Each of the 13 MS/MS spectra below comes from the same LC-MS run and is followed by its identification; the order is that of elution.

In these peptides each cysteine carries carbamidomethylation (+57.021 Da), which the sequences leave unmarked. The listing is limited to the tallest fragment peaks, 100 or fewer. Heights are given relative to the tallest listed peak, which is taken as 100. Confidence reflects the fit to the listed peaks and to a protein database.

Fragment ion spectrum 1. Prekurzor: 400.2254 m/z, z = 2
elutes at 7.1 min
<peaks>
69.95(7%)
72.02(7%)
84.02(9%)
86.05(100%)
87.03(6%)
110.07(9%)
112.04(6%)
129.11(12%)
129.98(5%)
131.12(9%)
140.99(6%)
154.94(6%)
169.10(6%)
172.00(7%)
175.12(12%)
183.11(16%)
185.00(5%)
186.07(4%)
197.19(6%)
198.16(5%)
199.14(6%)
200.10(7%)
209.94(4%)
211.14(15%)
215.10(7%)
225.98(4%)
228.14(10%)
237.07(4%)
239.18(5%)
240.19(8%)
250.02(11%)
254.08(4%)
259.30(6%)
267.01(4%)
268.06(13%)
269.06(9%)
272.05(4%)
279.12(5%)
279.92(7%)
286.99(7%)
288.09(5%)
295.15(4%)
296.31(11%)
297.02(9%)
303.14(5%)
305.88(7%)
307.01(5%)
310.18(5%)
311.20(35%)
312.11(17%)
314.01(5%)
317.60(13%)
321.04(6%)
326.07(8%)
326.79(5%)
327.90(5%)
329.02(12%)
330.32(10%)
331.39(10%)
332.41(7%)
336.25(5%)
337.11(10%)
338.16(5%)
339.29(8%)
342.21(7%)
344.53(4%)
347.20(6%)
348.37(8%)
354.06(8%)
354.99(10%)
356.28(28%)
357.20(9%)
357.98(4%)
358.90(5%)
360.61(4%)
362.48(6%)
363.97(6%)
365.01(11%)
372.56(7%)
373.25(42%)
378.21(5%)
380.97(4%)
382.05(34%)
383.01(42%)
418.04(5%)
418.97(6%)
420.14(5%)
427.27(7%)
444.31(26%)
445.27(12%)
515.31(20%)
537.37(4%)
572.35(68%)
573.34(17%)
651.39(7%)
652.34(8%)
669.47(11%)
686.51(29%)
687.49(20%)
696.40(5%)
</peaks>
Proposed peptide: LNGAAPTR (99%)
Matched intensity: 26% | Protein's organism: Toxoplasma gondii
Annotated peaks: 175.12 -> y1; 211.14 -> b2-NH3; 228.14 -> b2; 339.29 -> b4-NH3; 356.28 -> b4; 357.20 -> b4 isotope; 373.25 -> y3; 444.31 -> y4; 515.31 -> y5; 572.35 -> y6; 573.34 -> y6 isotope; 686.51 -> y7

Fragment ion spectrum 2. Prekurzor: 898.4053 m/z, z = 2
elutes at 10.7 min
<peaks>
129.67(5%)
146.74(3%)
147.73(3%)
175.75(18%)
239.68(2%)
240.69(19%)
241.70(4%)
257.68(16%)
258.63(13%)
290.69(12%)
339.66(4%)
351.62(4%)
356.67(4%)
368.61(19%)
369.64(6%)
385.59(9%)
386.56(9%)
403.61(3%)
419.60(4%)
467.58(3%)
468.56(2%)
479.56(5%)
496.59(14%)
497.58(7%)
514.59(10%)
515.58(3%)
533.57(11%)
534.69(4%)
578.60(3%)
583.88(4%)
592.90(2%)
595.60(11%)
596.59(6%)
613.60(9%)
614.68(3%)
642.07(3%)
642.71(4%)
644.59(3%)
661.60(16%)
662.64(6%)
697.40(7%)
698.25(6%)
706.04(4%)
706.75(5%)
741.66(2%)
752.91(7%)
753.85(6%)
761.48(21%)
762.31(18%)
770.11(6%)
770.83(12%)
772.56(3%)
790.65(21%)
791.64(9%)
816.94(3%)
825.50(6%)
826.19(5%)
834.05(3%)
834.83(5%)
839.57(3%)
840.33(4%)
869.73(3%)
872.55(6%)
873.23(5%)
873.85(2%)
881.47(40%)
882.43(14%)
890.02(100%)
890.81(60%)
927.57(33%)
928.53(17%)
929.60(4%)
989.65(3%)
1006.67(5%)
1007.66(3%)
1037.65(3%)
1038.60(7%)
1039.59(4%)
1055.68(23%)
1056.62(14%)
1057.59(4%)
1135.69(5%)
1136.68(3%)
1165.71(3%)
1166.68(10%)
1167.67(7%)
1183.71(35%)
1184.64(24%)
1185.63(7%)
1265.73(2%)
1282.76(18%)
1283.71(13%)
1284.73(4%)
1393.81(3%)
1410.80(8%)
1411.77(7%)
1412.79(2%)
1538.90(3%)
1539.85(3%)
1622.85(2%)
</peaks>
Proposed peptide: EQQQVQQHEQNEDR (99%)
Matched intensity: 42% | Protein's organism: Toxoplasma gondii
Annotated peaks: 386.56 -> b3; 496.59 -> b4-H2O; 514.59 -> b4; 515.58 -> b4 isotope; 533.57 -> y4; 534.69 -> y4 isotope; 595.60 -> b5-H2O; 613.60 -> b5; 614.68 -> b5 isotope; 642.07 -> y10 2+; 661.60 -> y5; 662.64 -> y5 isotope; 706.04 -> y11 2+; 741.66 -> b6; 770.11 -> y12 2+; 772.56 -> y6-H2O; 790.65 -> y6; 791.64 -> y6 isotope; 834.05 -> y13 2+; 869.73 -> b7; 927.57 -> y7; 928.53 -> y7 isotope; 989.65 -> b8-NH3; 1006.67 -> b8; 1007.66 -> b8 isotope; 1037.65 -> y8-H2O; 1038.60 -> y8-NH3; 1039.59 -> y8-NH3 isotope; 1055.68 -> y8; 1056.62 -> y8 isotope; 1135.69 -> b9; 1136.68 -> b9 isotope; 1165.71 -> y9-H2O; 1166.68 -> y9-NH3; 1167.67 -> y9-NH3 isotope; 1183.71 -> y9; 1184.64 -> y9 isotope; 1265.73 -> y10-NH3; 1282.76 -> y10; 1283.71 -> y10 isotope; 1393.81 -> y11-NH3; 1410.80 -> y11; 1411.77 -> y11 isotope; 1538.90 -> y12; 1539.85 -> y12 isotope

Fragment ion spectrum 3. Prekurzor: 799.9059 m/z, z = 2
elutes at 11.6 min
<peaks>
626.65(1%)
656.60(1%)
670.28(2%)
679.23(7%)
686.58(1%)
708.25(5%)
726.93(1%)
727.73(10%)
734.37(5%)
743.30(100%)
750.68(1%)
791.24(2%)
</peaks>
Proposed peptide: VKENDAAHHEAHLK (90%)
Matched intensity: 4% | Protein's organism: Toxoplasma gondii
Annotated peaks: 734.37 -> y6

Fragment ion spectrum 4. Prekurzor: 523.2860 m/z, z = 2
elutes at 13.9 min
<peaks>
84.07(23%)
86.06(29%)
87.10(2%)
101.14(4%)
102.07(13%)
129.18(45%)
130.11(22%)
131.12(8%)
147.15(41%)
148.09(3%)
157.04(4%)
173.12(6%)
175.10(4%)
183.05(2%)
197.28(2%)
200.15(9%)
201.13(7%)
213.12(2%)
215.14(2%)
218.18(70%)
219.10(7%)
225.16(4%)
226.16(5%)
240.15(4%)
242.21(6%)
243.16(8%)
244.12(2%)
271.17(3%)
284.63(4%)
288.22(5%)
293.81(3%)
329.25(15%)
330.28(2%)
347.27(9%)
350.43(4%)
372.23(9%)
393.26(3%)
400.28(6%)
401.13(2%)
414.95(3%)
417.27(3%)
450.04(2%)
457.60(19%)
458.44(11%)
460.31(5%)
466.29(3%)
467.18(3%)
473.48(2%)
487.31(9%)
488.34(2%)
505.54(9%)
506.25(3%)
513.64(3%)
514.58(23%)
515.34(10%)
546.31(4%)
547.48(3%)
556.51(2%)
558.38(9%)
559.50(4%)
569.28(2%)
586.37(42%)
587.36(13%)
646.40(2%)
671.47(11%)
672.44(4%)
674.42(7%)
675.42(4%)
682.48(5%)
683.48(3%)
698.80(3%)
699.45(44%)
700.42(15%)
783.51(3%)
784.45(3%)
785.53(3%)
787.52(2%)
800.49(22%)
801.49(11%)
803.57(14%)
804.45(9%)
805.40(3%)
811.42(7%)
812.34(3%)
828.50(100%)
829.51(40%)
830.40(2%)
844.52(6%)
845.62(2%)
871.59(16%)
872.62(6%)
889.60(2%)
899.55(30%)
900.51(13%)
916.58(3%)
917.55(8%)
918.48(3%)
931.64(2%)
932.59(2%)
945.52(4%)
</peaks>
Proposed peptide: RNESVLEAK (99%)
Matched intensity: 66% | Protein's organism: Toxoplasma gondii
Annotated peaks: 86.06 -> immonium L/I; 129.18 -> a1 or y1-H2O; 147.15 -> y1; 200.15 -> y2-H2O; 218.18 -> y2; 243.16 -> a2; 271.17 -> b2; 329.25 -> y3-H2O; 347.27 -> y3; 372.23 -> a3; 400.28 -> b3; 460.31 -> y4; 487.31 -> b4; 488.34 -> b4 isotope; 514.58 -> p-H2O 2+; 558.38 -> a5; 569.28 -> b5-NH3; 586.37 -> b5; 587.36 -> b5 isotope; 646.40 -> y6; 671.47 -> a6; 682.48 -> b6-NH3; 699.45 -> b6; 700.42 -> b6 isotope; 800.49 -> a7; 811.42 -> b7-NH3; 812.34 -> b7-NH3 isotope; 828.50 -> b7; 829.51 -> b7 isotope; 871.59 -> y8-H2O or a8; 889.60 -> y8; 899.55 -> b8; 900.51 -> b8 isotope

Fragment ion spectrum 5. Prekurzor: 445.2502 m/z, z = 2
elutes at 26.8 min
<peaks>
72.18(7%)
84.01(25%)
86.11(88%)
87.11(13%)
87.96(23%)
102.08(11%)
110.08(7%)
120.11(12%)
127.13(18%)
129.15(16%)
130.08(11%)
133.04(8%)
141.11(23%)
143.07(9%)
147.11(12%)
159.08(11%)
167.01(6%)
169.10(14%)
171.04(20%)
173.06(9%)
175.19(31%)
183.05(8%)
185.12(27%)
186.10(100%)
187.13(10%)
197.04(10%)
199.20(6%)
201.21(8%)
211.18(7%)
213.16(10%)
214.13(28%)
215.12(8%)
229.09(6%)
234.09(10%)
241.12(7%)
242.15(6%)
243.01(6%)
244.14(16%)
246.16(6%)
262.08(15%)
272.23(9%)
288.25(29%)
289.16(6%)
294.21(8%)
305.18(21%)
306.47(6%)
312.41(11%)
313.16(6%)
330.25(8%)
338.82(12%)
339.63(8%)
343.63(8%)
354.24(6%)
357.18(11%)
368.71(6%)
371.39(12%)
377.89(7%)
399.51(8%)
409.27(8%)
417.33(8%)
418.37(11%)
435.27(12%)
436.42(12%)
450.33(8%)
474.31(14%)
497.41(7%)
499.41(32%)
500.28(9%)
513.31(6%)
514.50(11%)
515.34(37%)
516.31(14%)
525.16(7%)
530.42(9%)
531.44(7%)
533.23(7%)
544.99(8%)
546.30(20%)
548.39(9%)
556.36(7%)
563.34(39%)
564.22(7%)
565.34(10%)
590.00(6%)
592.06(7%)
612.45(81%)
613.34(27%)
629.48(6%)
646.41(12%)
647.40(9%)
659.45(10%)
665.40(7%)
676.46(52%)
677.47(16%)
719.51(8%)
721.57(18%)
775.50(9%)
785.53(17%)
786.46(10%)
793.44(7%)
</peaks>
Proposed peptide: NVIQM(+15.99)LR (99%)
Matched intensity: 31% | Protein's organism: Toxoplasma gondii
Annotated peaks: 72.18 -> immonium V; 86.11 -> immonium L/I; 175.19 -> y1; 186.10 -> a2; 197.04 -> b2-NH3; 214.13 -> b2; 288.25 -> y2; 338.82 -> y5 2+; 435.27 -> y3; 546.30 -> y4-NH3; 563.34 -> y4; 564.22 -> y4 isotope; 676.46 -> y5; 677.47 -> y5 isotope; 775.50 -> y6

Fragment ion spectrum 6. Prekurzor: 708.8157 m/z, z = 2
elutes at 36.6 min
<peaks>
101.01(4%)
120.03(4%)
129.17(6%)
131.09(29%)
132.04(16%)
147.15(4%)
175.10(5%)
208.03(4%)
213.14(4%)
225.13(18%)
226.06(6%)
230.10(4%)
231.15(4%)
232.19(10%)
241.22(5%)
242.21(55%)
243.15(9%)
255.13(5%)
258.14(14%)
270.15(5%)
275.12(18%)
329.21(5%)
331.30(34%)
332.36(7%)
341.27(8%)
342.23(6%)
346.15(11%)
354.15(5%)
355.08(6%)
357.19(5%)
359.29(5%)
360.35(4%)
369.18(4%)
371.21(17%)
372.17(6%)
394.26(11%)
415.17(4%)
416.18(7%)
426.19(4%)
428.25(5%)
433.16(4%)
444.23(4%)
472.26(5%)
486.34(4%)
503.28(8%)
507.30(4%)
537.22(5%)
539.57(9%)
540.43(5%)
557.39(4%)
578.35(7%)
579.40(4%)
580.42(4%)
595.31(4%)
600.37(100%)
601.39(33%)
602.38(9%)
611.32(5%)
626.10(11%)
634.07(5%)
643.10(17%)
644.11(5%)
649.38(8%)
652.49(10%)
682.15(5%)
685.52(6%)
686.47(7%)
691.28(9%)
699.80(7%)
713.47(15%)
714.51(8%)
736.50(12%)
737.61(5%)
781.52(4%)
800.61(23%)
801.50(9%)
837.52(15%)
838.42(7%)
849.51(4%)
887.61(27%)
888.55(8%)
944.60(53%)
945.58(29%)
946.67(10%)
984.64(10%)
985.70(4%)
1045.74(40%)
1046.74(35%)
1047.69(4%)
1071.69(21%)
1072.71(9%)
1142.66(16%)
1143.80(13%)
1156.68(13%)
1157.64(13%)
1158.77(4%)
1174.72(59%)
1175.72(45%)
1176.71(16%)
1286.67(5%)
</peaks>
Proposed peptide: NCASFTSAALCSK (90%)
Matched intensity: 20% | Protein's organism: Toxoplasma gondii
Annotated peaks: 120.03 -> immonium F; 129.17 -> y1-H2O; 147.15 -> y1; 258.14 -> b2-NH3; 275.12 -> b2; 329.21 -> b3-NH3; 346.15 -> b3; 394.26 -> y3; 415.17 -> b4-H2O; 416.18 -> b4-NH3; 433.16 -> b4; 507.30 -> y4; 578.35 -> y5; 580.42 -> b5; 643.10 -> y12-H2O 2+; 649.38 -> y6; 736.50 -> y7; 737.61 -> y7 isotope; 837.52 -> y8; 838.42 -> y8 isotope; 984.64 -> y9; 985.70 -> y9 isotope; 1071.69 -> y10; 1072.71 -> y10 isotope; 1142.66 -> y11; 1143.80 -> y11 isotope

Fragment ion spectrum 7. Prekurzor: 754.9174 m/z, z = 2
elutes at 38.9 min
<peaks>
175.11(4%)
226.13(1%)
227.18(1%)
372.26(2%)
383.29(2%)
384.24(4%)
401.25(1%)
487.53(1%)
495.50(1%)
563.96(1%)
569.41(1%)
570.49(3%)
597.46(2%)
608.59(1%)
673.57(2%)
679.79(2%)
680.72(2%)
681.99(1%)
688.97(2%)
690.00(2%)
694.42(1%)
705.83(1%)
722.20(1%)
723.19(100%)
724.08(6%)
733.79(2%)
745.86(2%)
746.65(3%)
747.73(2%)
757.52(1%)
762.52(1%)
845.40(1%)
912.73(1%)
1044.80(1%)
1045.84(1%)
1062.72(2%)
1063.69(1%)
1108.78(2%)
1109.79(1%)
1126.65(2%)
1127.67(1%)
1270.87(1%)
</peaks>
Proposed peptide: LLRPM(+15.99)EGVPVPER (90%)
Matched intensity: 4% | Protein's organism: Toxoplasma gondii
Annotated peaks: 175.11 -> y1; 384.24 -> y3-NH3

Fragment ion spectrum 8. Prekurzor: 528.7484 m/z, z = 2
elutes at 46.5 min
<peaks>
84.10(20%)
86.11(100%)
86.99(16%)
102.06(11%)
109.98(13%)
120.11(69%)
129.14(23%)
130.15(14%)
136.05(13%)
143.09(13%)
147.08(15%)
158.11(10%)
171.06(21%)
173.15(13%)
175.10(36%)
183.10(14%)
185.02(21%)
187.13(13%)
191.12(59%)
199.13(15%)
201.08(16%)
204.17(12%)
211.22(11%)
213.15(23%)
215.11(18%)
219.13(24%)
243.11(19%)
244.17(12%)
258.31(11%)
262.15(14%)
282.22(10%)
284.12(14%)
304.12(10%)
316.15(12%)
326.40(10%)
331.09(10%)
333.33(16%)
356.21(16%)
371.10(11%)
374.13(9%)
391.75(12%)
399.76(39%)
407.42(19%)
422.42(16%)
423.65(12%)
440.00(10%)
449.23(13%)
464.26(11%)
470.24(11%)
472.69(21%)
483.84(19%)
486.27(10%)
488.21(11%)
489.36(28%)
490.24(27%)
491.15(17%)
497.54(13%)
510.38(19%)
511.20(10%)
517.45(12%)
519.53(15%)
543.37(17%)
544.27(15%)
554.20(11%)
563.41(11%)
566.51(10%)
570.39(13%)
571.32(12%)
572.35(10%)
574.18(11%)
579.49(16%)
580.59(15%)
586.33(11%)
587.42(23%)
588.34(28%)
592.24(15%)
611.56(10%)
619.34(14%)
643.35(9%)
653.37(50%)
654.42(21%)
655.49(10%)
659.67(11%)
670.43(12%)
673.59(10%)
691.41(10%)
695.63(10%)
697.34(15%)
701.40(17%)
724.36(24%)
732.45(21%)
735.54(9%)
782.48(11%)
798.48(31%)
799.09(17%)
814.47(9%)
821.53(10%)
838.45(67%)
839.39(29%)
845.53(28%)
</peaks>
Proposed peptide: AFNAYWER (99%)
Matched intensity: 26% | Protein's organism: Toxoplasma gondii
Annotated peaks: 120.11 -> immonium F; 136.05 -> immonium Y; 158.11 -> y1-NH3; 175.10 -> y1; 191.12 -> a2; 201.08 -> b2-H2O; 219.13 -> b2; 304.12 -> y2; 316.15 -> b3-NH3; 490.24 -> y3; 653.37 -> y4; 654.42 -> y4 isotope; 724.36 -> y5; 838.45 -> y6; 839.39 -> y6 isotope

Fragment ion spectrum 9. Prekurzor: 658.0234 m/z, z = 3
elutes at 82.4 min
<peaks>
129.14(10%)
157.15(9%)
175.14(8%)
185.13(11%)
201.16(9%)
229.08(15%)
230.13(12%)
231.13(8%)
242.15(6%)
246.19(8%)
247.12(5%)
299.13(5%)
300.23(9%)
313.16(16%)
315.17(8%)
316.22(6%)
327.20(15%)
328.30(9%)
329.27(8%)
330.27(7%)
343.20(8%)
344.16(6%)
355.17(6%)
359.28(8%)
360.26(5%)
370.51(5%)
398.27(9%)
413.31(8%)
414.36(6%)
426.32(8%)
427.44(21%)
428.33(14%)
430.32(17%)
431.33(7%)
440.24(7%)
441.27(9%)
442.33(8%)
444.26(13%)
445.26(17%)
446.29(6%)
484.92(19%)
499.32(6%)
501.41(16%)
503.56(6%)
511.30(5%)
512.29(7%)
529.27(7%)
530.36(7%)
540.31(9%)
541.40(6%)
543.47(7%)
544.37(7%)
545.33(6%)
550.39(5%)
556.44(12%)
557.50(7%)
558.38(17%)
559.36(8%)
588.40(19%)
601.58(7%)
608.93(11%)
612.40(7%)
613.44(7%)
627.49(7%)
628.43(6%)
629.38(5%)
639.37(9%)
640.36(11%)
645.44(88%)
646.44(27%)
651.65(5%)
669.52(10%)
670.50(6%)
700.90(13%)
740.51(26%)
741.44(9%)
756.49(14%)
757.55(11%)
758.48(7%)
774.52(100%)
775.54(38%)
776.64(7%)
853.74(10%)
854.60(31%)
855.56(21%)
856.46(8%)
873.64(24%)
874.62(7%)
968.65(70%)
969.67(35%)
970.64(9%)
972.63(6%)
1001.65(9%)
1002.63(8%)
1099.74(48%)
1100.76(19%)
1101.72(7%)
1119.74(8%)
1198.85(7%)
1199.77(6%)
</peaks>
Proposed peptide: KLAQDLALDMVEGSAALAR (99%)
Matched intensity: 56% | Protein's organism: Toxoplasma gondii
Annotated peaks: 157.15 -> y1-H2O or b3 2+; 175.14 -> y1; 246.19 -> y2; 313.16 -> b3; 359.28 -> y3; 413.31 -> y4-NH3 or a4; 427.44 -> b8 2+; 430.32 -> y4; 431.33 -> y4 isotope; 441.27 -> b4; 484.92 -> b9 2+; 501.41 -> y5; 550.39 -> b10 2+; 556.44 -> b5; 588.40 -> y6; 627.49 -> y7-H2O; 645.44 -> y7; 646.44 -> y7 isotope; 669.52 -> b6; 740.51 -> b7; 741.44 -> b7 isotope; 756.49 -> y8-H2O; 774.52 -> y8; 775.54 -> y8 isotope; 853.74 -> b8; 873.64 -> y9; 874.62 -> y9 isotope; 968.65 -> b9; 969.67 -> b9 isotope; 1099.74 -> b10; 1100.76 -> b10 isotope; 1119.74 -> y11; 1198.85 -> b11; 1199.77 -> b11 isotope

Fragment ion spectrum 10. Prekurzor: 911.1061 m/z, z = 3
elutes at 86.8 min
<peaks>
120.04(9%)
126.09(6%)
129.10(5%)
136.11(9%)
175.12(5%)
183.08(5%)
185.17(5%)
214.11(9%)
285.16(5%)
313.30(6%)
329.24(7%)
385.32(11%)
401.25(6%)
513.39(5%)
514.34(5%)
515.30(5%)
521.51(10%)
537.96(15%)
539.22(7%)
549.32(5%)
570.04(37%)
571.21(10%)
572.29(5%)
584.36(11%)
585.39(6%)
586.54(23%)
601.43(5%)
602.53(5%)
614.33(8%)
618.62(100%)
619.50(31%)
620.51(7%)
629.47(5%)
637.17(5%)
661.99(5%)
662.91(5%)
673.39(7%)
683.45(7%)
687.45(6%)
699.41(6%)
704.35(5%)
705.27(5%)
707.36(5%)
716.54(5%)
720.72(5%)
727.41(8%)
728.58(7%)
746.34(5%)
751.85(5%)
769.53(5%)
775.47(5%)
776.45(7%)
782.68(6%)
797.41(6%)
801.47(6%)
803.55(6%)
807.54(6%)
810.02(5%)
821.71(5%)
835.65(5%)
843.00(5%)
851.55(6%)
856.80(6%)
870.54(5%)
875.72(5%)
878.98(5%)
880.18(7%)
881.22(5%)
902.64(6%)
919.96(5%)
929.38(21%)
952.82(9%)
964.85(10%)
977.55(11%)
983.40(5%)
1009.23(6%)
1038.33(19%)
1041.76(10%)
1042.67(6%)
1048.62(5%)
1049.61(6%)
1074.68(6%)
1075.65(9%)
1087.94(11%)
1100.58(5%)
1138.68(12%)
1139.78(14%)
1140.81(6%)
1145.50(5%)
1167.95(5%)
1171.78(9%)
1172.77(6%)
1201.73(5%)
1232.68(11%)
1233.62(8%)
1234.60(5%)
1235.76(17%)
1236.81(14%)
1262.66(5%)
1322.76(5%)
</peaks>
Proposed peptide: AAAVADDIFGSEDFSPPPM(+15.99)NVAGAPLR (99%)
Matched intensity: 37% | Protein's organism: Toxoplasma gondii
Annotated peaks: 120.04 -> immonium F; 175.12 -> y1; 214.11 -> b3; 313.30 -> b4; 385.32 -> y3; 513.39 -> y5; 521.51 -> y10 2+; 570.04 -> y11 2+; 584.36 -> y6; 614.33 -> b7; 618.62 -> y12 2+; 661.99 -> y13 2+; 683.45 -> y7; 727.41 -> b8; 929.38 -> y18 2+; 1041.76 -> y10; 1042.67 -> y10 isotope; 1138.68 -> y11; 1235.76 -> y12; 1236.81 -> y12 isotope; 1262.66 -> b13; 1322.76 -> y13

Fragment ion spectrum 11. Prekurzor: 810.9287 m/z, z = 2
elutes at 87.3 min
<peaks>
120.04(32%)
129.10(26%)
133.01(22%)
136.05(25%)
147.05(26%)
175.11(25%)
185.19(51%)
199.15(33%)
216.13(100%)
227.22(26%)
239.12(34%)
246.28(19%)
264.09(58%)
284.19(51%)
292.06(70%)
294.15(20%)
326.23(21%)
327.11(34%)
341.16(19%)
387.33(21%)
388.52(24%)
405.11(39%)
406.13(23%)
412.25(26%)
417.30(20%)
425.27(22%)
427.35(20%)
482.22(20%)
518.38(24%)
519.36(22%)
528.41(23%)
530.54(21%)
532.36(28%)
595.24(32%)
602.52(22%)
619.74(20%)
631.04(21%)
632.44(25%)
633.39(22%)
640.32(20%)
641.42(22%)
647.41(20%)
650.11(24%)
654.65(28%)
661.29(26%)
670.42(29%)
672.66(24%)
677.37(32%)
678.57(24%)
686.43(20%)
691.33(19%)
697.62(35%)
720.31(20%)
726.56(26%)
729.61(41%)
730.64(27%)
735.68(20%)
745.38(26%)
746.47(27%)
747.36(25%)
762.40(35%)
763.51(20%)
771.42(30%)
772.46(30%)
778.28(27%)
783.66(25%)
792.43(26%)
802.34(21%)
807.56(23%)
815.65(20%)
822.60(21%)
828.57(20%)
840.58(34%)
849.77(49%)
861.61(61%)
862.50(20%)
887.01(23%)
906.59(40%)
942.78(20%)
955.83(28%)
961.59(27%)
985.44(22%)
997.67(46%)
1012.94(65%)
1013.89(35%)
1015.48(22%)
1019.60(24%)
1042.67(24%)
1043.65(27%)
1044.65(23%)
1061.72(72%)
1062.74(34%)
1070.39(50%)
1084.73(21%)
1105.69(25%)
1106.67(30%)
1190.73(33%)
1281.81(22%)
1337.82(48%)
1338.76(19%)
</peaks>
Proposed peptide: LAVFETVVDETIER (99%)
Matched intensity: 23% | Protein's organism: Toxoplasma gondii
Annotated peaks: 120.04 -> immonium F; 175.11 -> y1; 185.19 -> b2; 284.19 -> b3; 417.30 -> y3; 518.38 -> y4; 532.36 -> a5; 647.41 -> y5; 661.29 -> b6; 762.40 -> y6; 763.51 -> y6 isotope; 802.34 -> p-H2O 2+; 861.61 -> y7; 862.50 -> y7 isotope; 1043.65 -> y9-H2O; 1061.72 -> y9; 1062.74 -> y9 isotope; 1190.73 -> y10; 1337.82 -> y11; 1338.76 -> y11 isotope

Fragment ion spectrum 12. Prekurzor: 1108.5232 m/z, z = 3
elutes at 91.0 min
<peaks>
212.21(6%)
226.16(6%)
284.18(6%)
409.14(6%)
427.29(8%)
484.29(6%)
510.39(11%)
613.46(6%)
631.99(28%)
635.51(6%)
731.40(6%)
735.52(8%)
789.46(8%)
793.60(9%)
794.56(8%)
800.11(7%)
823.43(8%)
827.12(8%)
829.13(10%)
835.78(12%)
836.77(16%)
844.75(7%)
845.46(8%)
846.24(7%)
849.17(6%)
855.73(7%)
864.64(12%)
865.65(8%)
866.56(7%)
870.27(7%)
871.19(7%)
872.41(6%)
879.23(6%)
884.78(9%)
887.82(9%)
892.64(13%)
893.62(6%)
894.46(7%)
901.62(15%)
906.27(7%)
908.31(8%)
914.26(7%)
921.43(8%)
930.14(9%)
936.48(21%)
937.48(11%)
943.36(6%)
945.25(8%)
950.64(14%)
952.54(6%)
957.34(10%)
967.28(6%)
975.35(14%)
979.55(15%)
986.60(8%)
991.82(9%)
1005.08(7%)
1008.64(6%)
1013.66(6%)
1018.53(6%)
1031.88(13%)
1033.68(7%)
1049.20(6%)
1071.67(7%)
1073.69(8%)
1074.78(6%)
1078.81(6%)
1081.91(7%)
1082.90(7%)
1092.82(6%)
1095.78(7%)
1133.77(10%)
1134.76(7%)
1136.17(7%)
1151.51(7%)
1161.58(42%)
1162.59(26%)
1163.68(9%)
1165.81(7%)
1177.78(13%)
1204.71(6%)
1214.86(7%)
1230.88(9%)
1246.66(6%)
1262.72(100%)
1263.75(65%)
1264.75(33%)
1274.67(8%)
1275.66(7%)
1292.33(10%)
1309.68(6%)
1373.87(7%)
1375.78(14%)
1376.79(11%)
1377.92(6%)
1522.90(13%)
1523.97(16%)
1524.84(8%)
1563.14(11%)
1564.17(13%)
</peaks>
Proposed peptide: SGEEDDRFPQPNSQTIFLPADDAAALEFSR (90%)
Matched intensity: 41% | Protein's organism: Toxoplasma gondii
Annotated peaks: 631.99 -> y12 2+; 789.46 -> b7; 793.60 -> y7; 864.64 -> y8; 865.65 -> y8 isotope; 892.64 -> b16-H2O 2+; 901.62 -> b16 2+; 936.48 -> b8; 937.48 -> b8 isotope; 975.35 -> b17 2+; 979.55 -> y9; 1031.88 -> b18 2+; 1161.58 -> b10; 1162.59 -> b10 isotope; 1230.88 -> b22 2+; 1262.72 -> y12; 1263.75 -> y12 isotope; 1375.78 -> y13; 1376.79 -> y13 isotope; 1522.90 -> y14

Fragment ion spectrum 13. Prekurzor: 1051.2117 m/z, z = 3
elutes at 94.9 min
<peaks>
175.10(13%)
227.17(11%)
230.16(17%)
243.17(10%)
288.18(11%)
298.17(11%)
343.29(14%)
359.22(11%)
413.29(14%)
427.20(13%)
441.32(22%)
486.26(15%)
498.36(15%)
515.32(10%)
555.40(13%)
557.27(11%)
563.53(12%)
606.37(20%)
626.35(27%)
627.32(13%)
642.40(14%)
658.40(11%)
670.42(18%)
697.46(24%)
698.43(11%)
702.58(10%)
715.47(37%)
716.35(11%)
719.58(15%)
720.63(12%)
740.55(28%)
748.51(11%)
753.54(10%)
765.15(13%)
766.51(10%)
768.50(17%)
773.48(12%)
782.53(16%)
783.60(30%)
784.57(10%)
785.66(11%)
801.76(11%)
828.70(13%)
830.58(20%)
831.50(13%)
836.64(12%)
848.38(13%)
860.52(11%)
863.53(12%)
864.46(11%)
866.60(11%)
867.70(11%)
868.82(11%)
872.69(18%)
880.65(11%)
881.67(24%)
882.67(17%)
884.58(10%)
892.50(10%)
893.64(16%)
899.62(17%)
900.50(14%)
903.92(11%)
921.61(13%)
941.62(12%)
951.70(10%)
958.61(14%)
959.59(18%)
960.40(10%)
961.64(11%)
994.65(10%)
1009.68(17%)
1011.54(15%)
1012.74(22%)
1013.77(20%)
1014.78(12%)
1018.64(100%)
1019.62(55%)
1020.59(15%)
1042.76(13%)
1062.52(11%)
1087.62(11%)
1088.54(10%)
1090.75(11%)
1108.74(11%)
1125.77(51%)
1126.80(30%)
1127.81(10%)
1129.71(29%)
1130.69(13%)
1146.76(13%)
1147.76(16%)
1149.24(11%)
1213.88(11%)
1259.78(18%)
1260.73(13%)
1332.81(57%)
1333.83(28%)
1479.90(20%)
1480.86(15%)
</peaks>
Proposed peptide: TQIPQLM(+15.99)ALIPAEEAQAALQPSDGSVVETK (85%); anything else (15%)
Matched intensity: 24% | Protein's organism: Toxoplasma gondii
Annotated peaks: 230.16 -> b2; 343.29 -> b3; 719.58 -> y7; 899.62 -> b8; 921.61 -> y9; 994.65 -> b9-H2O or b19-H2O 2+; 1012.74 -> b9; 1018.64 -> y10; 1019.62 -> y10 isotope; 1108.74 -> b10-NH3; 1125.77 -> b10; 1126.80 -> b10 isotope; 1146.76 -> y11; 1259.78 -> y12; 1260.73 -> y12 isotope

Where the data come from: The sample material stems from Toxoplasma gondii. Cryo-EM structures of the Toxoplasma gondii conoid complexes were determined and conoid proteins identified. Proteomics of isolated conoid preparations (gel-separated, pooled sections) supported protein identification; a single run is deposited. Digestion protease: trypsin. MS used: Orbitrap Eclipse. Fragment m/z values are accurate only to about 0.5.